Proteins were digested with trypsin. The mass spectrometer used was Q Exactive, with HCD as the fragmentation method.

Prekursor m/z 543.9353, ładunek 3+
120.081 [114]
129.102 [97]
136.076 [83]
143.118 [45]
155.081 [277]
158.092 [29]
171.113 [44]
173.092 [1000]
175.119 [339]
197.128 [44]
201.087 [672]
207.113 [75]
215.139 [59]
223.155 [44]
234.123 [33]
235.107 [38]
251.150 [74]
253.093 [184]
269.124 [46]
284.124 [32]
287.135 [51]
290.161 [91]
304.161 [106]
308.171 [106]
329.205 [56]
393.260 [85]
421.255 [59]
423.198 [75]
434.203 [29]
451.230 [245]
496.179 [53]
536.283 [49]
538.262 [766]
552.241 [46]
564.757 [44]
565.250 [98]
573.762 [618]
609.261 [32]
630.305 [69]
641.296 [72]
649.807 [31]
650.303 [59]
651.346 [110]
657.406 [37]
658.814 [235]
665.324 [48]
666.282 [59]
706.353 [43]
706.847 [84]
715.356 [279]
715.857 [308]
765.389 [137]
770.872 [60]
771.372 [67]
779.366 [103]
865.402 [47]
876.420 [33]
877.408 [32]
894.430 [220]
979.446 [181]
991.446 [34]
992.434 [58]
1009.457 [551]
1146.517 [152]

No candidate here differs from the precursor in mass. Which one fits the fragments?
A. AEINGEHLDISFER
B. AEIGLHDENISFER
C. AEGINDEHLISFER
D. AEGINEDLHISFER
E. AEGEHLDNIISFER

Answer: B
Series b and y, matched ions: 9 for A, 16 for B, 9 for C, 9 for D and 8 for E.

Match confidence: secure, 99%
Fragment assignments:
120.081	imm(F)
143.118	internal-IG-CO
158.092	y1-NH3
171.113	internal-IG
173.092	a2
175.119	y1
201.087	b2
207.113	internal-SF-CO
223.155	internal-LH-CO
235.107	internal-SF
251.150	internal-LH
253.093	internal-HD
287.135	y2-NH3
304.161	y2
308.171	internal-GLH
421.255	internal-IGLH
423.198	internal-GLHD
434.203	y3-NH3
451.230	y3
496.179	internal-HDEN
538.262	y4
564.757	y9-H2O++
565.250	y9-NH3++
573.762	y9++
630.305	y10++
649.807	y11-H2O++
650.303	y11-NH3++
651.346	y5
658.814	y11++
706.353	y12-H2O++
706.847	y12-NH3++
715.356	y12++
715.857	y12++ iso1
765.389	y6
770.872	y13-H2O++
771.372	y13-H2O++ iso1
865.402	b8
876.420	y7-H2O
877.408	y7-NH3
894.430	y7
979.446	b9
991.446	y8-H2O
992.434	y8-NH3
1009.457	y8
1146.517	y9